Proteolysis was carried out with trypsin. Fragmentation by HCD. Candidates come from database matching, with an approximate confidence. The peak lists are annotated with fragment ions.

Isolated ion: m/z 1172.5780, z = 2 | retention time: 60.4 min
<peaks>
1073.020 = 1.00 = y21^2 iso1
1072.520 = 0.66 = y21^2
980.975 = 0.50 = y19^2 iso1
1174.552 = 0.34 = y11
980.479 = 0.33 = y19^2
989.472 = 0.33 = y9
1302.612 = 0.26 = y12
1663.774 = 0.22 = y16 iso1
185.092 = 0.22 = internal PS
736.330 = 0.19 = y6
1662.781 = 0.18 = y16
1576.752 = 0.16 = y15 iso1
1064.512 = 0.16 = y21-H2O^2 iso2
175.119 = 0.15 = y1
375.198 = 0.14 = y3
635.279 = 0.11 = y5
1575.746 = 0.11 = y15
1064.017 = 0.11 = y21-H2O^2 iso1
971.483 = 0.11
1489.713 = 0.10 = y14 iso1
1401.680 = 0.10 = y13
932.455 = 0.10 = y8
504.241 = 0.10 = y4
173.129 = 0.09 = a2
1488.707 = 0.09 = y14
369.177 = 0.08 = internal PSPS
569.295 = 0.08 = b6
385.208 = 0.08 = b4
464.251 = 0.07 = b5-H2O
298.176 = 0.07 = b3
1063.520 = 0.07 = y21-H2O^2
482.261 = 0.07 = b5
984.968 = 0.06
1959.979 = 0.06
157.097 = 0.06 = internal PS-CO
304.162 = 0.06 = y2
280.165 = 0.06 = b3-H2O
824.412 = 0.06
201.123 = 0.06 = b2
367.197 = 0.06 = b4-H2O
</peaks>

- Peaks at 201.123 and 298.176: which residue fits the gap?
  The observed gap, 97.053, agrees with the residue mass of proline (P), 97.053.

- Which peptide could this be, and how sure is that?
  SLPSPSLSSSVQGQGPVTMEAER (prob. 0.99)